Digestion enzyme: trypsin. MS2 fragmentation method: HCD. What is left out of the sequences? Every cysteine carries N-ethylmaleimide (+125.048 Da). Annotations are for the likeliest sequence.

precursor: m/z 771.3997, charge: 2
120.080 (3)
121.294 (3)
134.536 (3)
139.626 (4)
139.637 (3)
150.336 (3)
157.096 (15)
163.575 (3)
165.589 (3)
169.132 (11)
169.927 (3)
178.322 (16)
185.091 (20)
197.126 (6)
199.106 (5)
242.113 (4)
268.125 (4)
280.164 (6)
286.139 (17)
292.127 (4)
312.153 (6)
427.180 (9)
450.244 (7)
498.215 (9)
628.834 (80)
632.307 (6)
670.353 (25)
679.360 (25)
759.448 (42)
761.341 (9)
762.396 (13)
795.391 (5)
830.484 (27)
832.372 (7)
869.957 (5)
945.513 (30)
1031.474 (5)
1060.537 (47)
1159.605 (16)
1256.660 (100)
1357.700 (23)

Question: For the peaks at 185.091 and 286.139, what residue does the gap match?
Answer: The interval measures 101.048 and matches threonine (T), residue mass 101.048.

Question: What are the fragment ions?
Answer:
mz,ion
120.08,Imm-F
157.10,a2
169.13,PV-CO internal
185.09,b2
197.13,PV internal
199.11,PT internal
268.13,b3-H2O
286.14,b3
312.15,PVD internal
427.18,PVDD internal
450.24,y4
498.22,PVDDA internal
628.83,y12^2
670.35,y13-H2O^2
679.36,y13^2
759.45,y7
762.40,parent-H2O^2
830.48,y8
945.51,y9
1060.54,y10
1159.61,y11
1256.66,y12
1357.70,y13

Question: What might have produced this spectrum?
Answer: SPTPVDDAPVLGAFR (0.99)

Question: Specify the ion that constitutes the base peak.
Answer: m/z 1256.660 is labelled y12, which refers to the last 12 residues (PVDDAPVLGAFR), charge 1+.

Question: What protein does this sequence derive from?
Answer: Translation initiation factor eIF-2B subunit alpha/beta/delta-like protein (FGENESH: predicted gene_3.562, A0A0K3CCG3, Rhodotorula toruloides), residues 287 to 301 (other genes whose proteins hold it: 1).

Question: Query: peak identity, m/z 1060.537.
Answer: The peak at m/z 1060.537 belongs to y10, i.e. the last 10 residues (DDAPVLGAFR), charge 1+.

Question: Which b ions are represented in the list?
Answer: b2 and b3.